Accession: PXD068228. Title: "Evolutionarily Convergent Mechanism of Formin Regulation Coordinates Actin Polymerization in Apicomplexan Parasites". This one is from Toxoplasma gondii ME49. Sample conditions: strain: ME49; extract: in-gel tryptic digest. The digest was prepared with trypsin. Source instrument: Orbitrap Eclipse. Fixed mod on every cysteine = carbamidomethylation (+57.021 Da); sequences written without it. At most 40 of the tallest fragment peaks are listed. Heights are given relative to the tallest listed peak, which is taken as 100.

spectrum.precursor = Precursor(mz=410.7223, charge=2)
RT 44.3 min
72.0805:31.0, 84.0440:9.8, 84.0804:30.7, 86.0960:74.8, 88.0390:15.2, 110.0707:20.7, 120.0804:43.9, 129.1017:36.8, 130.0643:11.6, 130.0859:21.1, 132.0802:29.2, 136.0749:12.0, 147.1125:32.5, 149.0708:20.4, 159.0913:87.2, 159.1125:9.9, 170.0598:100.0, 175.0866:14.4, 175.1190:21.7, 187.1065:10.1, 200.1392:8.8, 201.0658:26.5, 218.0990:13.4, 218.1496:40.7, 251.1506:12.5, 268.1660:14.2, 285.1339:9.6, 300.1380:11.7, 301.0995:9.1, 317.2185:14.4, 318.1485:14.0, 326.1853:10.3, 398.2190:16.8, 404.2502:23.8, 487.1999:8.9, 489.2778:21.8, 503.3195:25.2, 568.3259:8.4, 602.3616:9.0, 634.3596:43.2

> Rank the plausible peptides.
WMVSVAK
Estimated confidence: 99%

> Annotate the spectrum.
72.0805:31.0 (Imm-V), 84.0440:9.8 (none), 84.0804:30.7 (Imm-K-NH3), 86.0960:74.8 (none), 88.0390:15.2 (none), 110.0707:20.7 (none), 120.0804:43.9 (none), 129.1017:36.8 (y1-H2O), 130.0643:11.6 (none), 130.0859:21.1 (y1-NH3), 132.0802:29.2 (none), 136.0749:12.0 (none), 147.1125:32.5 (y1), 149.0708:20.4 (none), 159.0913:87.2 (Imm-W), 159.1125:9.9 (none), 170.0598:100.0 (none), 175.0866:14.4 (none), 175.1190:21.7 (none), 187.1065:10.1 (none), 200.1392:8.8 (y2-H2O), 201.0658:26.5 (none), 218.0990:13.4 (none), 218.1496:40.7 (y2), 251.1506:12.5 (none), 268.1660:14.2 (none), 285.1339:9.6 (none), 300.1380:11.7 (int MVS-H2O), 301.0995:9.1 (none), 317.2185:14.4 (y3), 318.1485:14.0 (int MVS), 326.1853:10.3 (none), 398.2190:16.8 (none), 404.2502:23.8 (y4), 487.1999:8.9 (none), 489.2778:21.8 (none), 503.3195:25.2 (y5), 568.3259:8.4 (none), 602.3616:9.0 (none), 634.3596:43.2 (y6)

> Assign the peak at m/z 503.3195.
The signal at m/z 503.3195 is annotated y5: the last 5 residues (VSVAK), charge 1+.

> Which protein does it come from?
Protein kinase (Incomplete catalytic triad) (TGME49_236620, S8EWA2), residues 383 to 389.